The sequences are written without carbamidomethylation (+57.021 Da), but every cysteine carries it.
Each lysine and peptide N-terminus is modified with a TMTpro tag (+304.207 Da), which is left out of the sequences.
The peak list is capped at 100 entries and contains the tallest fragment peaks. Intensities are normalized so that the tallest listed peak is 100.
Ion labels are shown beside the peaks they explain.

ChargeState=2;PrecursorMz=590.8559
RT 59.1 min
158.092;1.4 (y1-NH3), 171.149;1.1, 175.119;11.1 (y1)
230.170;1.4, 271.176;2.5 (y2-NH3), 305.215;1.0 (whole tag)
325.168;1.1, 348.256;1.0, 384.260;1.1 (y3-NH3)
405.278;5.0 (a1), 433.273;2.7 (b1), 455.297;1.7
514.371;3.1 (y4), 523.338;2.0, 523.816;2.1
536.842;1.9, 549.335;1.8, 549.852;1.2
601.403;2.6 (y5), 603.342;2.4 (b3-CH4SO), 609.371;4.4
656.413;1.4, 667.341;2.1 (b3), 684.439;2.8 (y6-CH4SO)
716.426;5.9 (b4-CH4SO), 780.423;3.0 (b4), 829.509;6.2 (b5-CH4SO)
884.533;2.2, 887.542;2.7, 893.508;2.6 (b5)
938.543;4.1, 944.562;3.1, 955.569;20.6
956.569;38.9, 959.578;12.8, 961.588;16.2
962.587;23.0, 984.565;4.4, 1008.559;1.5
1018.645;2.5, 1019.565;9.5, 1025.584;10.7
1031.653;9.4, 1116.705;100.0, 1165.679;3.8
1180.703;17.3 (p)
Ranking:
#1 QM[+15.9949]SLLLR | fairly high
Modified residues: oxidation on M2; Formula: C45[13C]7H94N12[15N]2O14S; Precursor error: +0.2 ppm; Cleavages seen: 6 of 6; Observed mass: 1179.697 Da; Residues the ladder does not order: none

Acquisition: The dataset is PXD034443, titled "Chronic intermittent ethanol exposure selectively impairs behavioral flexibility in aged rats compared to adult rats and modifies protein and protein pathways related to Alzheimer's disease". Sample: Rattus norvegicus. Recorded for this sample: material: hippocampus; time: young adult (8 weeks old at start); tmt mix: ethanol gavage and water gavage rats; fraction: 8. The peptides result from digestion with trypsin. Instrument of acquisition: Q Exactive HF.